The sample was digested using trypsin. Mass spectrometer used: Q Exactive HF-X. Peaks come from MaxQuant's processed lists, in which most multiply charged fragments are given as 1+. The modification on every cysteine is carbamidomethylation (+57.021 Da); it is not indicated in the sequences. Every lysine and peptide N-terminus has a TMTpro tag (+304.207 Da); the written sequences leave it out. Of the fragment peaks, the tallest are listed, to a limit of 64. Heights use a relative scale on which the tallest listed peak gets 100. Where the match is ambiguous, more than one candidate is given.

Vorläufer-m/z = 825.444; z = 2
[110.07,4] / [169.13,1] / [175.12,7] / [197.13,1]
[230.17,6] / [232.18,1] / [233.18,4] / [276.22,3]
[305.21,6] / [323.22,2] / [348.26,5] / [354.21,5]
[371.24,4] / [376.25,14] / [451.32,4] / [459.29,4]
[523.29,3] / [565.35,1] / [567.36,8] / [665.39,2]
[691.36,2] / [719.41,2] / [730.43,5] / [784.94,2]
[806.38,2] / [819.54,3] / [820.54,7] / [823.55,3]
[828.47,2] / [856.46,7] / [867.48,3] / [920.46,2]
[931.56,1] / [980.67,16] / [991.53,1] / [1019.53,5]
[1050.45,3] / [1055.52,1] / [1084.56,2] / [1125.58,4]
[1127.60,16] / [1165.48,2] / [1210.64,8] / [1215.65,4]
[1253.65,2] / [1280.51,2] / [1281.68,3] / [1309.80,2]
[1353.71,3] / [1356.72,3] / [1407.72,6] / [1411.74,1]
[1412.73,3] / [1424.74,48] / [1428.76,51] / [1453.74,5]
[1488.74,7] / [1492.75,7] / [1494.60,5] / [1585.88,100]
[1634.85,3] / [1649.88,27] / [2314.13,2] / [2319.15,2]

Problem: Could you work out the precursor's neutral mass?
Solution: That works out to 1648.873 Da: (m/z − 1.00728) × 2.

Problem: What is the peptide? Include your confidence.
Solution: AM(ox)PYHYPVPVR (confidence 0.99)

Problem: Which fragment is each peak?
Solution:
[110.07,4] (imm. H) / [169.13,1] (?) / [175.12,7] (y1) / [197.13,1] (?)
[230.17,6] (?) / [232.18,1] (?) / [233.18,4] (?) / [276.22,3] (?)
[305.21,6] (whole tag) / [323.22,2] (?) / [348.26,5] (a1) / [354.21,5] (y3-NH3)
[371.24,4] (y3) / [376.25,14] (b1) / [451.32,4] (?) / [459.29,4] (b2-CH4SO)
[523.29,3] (b2) / [565.35,1] (?) / [567.36,8] (y5) / [665.39,2] (?)
[691.36,2] (?) / [719.41,2] (b4-CH4SO) / [730.43,5] (y6) / [784.94,2] (?)
[806.38,2] (?) / [819.54,3] (?) / [820.54,7] (?) / [823.55,3] (?)
[828.47,2] (?) / [856.46,7] (b5-CH4SO) / [867.48,3] (y7) / [920.46,2] (b5)
[931.56,1] (?) / [980.67,16] (?) / [991.53,1] (?) / [1019.53,5] (b6-CH4SO)
[1050.45,3] (?) / [1055.52,1] (?) / [1084.56,2] (?) / [1125.58,4] (?)
[1127.60,16] (y9) / [1165.48,2] (?) / [1210.64,8] (y10-CH4SO) / [1215.65,4] (b8-CH4SO)
[1253.65,2] (?) / [1280.51,2] (?) / [1281.68,3] (?) / [1309.80,2] (?)
[1353.71,3] (?) / [1356.72,3] (?) / [1407.72,6] (?) / [1411.74,1] (?)
[1412.73,3] (?) / [1424.74,48] (?) / [1428.76,51] (?) / [1453.74,5] (?)
[1488.74,7] (?) / [1492.75,7] (?) / [1494.60,5] (?) / [1585.88,100] (?)
[1634.85,3] (?) / [1649.88,27] (precursor) / [2314.13,2] (?) / [2319.15,2] (?)

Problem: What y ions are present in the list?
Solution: y1, y3, y5, y6, y7 and y9.

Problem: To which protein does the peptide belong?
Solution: NADH dehydrogenase [ubiquinone] 1 alpha subcomplex subunit 3 (NDUFA3, A0A9F2R8A3), residues 50 to 60.

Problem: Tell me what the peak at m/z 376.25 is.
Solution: The ion at m/z 376.25 is b1, corresponding to the first residue (A), charge 1+.

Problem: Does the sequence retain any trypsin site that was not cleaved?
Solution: Zero missed sites.